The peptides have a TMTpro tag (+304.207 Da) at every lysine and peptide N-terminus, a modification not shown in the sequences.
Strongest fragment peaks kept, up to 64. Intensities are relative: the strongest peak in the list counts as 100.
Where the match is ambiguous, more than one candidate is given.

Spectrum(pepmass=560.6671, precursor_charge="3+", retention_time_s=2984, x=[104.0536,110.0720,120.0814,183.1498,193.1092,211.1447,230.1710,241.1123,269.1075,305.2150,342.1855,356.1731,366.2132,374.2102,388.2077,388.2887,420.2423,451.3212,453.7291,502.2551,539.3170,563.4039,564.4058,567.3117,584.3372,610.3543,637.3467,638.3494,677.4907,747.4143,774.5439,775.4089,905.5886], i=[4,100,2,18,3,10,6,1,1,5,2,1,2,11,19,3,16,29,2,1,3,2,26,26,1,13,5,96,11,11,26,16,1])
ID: DFAHMPLLK (very high, 99%)
Theoretical neutral mass: 1678.9726 Da
Share of listed intensity explained: 93%
Bond coverage: 8 of 8
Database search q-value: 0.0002
Organism: Mus musculus
Residues the ladder does not order: none
What each peak is:
mz,ion
104.0536,imm(M)
110.0720,imm(H)
120.0814,imm(F)
183.1498,int(PL-CO)
211.1447,int(PL)
241.1123,int(HM-CO)
269.1075,int(HM)
305.2150,cleaved tag
342.1855,int(MPL)
356.1731,int(FAH)
388.2077,b4^2+
420.2423,b1
451.3212,y1
453.7291,b5^2+
502.2551,b6^2+
539.3170,a2
564.4058,y2
567.3117,b2
610.3543,a3
638.3494,b3
677.4907,y3
747.4143,a4
774.5439,y4
775.4089,b4
905.5886,y5

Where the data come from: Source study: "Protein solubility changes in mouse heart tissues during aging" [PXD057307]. The analysed material came from Mus musculus. Experimental condition: material: heart tissue; fraction: 31. Enzyme used for proteolysis: trypsin. Instrument and fragmentation method: Q Exactive HF, HCD.